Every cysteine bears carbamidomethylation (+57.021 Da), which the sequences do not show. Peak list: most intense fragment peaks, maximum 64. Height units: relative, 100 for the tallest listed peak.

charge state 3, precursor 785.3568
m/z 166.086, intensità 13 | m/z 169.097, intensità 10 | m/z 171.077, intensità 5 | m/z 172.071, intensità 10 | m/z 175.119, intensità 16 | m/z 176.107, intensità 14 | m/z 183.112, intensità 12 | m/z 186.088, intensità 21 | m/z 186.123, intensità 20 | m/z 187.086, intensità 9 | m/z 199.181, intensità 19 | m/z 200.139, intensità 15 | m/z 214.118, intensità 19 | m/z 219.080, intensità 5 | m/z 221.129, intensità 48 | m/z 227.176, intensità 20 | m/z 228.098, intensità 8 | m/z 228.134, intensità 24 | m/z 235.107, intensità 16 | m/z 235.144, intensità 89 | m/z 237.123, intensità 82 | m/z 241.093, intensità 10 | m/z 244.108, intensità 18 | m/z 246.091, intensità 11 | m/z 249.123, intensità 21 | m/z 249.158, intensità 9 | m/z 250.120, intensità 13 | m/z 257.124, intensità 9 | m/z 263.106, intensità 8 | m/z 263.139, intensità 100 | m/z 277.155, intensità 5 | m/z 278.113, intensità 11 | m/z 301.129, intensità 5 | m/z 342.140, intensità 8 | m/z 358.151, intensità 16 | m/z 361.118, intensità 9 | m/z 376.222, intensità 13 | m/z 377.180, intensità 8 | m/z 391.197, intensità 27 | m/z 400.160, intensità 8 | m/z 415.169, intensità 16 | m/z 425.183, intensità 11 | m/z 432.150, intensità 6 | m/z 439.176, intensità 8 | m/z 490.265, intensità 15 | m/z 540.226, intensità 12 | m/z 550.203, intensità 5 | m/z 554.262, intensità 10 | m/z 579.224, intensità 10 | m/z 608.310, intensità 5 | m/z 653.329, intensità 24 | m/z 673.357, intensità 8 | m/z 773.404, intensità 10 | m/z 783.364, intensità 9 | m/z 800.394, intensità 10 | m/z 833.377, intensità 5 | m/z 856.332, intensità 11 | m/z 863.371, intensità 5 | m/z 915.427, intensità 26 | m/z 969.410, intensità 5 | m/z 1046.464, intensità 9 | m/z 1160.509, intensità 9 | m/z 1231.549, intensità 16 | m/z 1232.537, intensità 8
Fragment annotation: 235.144 (a2), 237.123 (y2), 257.124 (internal-NAA), 263.139 (b2), 358.151 (internal-GWN), 361.118 (internal-DMN), 376.222 (b3), 391.197 (internal-YIN), 415.169 (internal-GWNG), 425.183 (internal-NYF), 490.265 (b4), 554.262 (internal-YINY), 653.329 (b5), 783.364 (b6-NH3), 800.394 (b6), 915.427 (b7), 1046.464 (b8), 1160.509 (b9), 1231.549 (b10)
Rank 1: VYINYFDMNAANVGWNGSTFA
Confidence in the match: 99%
Competing matches: none found
Precursor error: +0.5 ppm; Matched intensity: 48%; Precursor neutral mass: 2353.049 Da; Order taken from the database: V1-Y2, A11-T19, F20-A21

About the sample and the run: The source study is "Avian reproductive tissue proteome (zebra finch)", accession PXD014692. The sample was obtained from Taeniopygia guttata. Conditions of this sample: run type: fraction series; extract: RIPA buffer protein extract, SDS-PAGE in-gel tryptic digest. For digestion, trypsin was used. Data were collected with HCD fragmentation on Q Exactive.